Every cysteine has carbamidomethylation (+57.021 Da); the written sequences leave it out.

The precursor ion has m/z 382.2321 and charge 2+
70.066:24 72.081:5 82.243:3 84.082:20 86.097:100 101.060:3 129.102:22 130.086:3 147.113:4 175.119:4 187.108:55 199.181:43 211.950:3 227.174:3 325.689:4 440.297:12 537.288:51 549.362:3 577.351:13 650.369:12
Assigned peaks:
| m/z | ion |
|---|---|
| 187.108 | y_2 |
| 537.288 | y_5 |
| 650.369 | y_6 |
| 325.689 | y_6 2+ |
| 227.174 | b_2 |
| 440.297 | b_4 |
| 577.351 | b_5 |
| 199.181 | a_2 |
| 549.362 | a_5 |
| 70.066 | imm(P) |
| 86.097 | imm(L/I) |
Top candidate: LIGRHPA, 0.95
Mods: none
Formula: C34H58N12O8
Calculated monoisotopic mass: 762.4501 Da
Error: -0.5 ppm
Bond coverage: 4 of 6
Protein: Phosphoribosylformylglycinamidine cyclo-ligase (purM, Q0RUD2)
Residues: 402-408
Measured neutral mass: 762.450 Da
Order taken from the database: G3-R4, P6-A7

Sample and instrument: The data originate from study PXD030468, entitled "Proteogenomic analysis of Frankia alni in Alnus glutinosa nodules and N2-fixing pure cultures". The sample analysed here came from Frankia alni. The sample: strain: ACN14a. Enzyme: trypsin. Instrument = Q Exactive HF.